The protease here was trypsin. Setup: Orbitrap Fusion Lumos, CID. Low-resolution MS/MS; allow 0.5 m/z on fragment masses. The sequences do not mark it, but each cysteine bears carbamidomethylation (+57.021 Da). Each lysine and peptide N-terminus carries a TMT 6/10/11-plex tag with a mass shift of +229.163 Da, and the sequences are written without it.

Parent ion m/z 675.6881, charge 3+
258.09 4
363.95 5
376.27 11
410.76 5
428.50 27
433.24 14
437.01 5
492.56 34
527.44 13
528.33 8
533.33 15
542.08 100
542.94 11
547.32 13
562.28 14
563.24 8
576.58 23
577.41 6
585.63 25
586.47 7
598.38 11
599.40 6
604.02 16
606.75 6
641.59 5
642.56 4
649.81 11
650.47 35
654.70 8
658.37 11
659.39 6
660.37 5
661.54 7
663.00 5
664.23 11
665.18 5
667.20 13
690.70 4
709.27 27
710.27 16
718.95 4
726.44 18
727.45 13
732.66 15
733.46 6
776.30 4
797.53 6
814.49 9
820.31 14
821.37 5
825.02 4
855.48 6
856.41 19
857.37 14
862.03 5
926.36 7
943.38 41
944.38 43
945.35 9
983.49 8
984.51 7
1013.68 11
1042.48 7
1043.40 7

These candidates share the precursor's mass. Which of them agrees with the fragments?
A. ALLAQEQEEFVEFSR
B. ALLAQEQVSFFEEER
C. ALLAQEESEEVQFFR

B - ALLAQEQVSFFEEER. Looking at matched b and y ions, we get 8 for A, 14 for B and 8 for C.

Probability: 0.99
Fragment annotation: 433.24 = y3, 492.56 = b7++, 527.44 = b3, 542.08 = b8++, 562.28 = y4, 585.63 = b9++ or y9++, 598.38 = b4, 650.47 = y10++, 709.27 = y5, 726.44 = b5, 732.66 = b11++, 855.48 = b6, 856.41 = y6, 943.38 = y7, 983.49 = b7, 1042.48 = y8